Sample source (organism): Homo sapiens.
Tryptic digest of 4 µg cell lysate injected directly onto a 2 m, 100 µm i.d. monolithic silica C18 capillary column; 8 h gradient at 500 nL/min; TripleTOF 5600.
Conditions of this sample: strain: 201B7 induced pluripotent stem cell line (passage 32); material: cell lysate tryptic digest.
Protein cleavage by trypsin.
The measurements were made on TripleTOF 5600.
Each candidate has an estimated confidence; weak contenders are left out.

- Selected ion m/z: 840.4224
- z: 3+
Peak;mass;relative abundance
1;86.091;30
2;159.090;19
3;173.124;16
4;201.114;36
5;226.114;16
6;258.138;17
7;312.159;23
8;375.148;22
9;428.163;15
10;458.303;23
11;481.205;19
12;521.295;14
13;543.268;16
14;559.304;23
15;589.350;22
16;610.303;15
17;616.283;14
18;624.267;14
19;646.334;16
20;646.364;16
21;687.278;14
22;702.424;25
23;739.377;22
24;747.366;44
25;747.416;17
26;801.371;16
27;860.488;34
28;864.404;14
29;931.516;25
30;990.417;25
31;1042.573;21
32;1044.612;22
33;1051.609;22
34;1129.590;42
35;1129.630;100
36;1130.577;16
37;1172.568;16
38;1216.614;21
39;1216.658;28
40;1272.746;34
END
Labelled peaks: 1129.590 [y10+], 990.417 [b8+], 702.424 [y6+], 931.516 [y8+], 458.303 [y4+], 589.350 [y5+], 1216.614 [y11+], 159.090 [Imm-W]
ID: TSWLQDC[Carbamidomethyl]VLSLSPTNDLMVIAR, highly likely, 90%
Modified residues: carbamidomethylation on C7
Chemical formula: C109H179N29O35S2
Precursor mass error: -4.2 ppm
Bonds covered: 7 of 21
Taxon: Homo sapiens
Measured neutral mass: 2518.245 Da